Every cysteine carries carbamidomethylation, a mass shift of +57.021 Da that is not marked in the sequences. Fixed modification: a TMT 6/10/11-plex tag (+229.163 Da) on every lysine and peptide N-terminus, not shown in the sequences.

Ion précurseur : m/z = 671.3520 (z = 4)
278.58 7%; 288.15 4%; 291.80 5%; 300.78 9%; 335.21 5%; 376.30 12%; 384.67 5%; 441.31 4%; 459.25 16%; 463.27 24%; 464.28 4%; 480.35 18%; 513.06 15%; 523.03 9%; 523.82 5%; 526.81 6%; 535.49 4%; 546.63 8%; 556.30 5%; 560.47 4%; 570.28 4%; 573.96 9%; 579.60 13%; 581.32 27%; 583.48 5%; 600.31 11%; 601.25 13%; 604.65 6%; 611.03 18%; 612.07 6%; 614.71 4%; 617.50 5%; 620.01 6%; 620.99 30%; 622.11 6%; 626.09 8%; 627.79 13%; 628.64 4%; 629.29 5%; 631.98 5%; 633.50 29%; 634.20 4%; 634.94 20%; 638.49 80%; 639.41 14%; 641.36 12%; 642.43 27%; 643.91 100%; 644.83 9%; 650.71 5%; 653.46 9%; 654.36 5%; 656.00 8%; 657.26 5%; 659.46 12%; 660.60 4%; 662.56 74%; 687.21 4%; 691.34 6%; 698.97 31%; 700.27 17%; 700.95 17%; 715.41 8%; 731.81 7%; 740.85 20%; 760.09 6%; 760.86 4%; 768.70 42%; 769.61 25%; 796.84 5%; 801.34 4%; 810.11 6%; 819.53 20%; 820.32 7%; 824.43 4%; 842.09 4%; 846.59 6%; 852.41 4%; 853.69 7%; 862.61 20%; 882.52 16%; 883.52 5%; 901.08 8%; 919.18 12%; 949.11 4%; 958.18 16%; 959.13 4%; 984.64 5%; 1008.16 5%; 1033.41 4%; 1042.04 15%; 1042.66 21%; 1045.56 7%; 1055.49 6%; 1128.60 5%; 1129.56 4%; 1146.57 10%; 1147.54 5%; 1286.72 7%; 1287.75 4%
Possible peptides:
#1 DNPLVNYTHLPTEIMDHSK	99%
Bond coverage: 14 of 18 | Taxon: Rattus norvegicus
Fragment annotation: 300.78: y3²⁺; 376.30: y1; 459.25: b2; 463.27: y2; 464.28: y2 M+1; 480.35: y6²⁺; 513.06: y11³⁺; 556.30: b3; 600.31: y3; 601.25: y13³⁺; 634.94: y9-H2O²⁺; 641.36: a4; 642.43: b9²⁺; 643.91: y9²⁺; 698.97: b10²⁺; 700.27: y10²⁺; 715.41: y4; 740.85: b17³⁺; 768.70: y11²⁺ or b5; 819.53: y12²⁺; 846.59: y5; 862.61: b13²⁺; 882.52: b6; 883.52: b6 M+1; 901.08: y13²⁺; 919.18: b14²⁺; 958.18: y14²⁺; 984.64: b15²⁺; 1042.04: b16²⁺; 1045.56: b7; 1128.60: b8-H2O; 1146.57: b8; 1147.54: b8 M+1; 1286.72: y9; 1287.75: y9 M+1

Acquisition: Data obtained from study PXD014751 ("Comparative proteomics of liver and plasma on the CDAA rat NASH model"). Taxon: Rattus norvegicus. Recorded for this sample: strain: Han Wistar (RjHan:WI); time: 12 weeks on diet; diet: CDAA and CSAA animals mixed in one TMT plex. Digested with trypsin. Mass spectrometer: Orbitrap Fusion Lumos. Fragmentation method: CID. The fragment scans are low resolution (about ±0.5 m/z).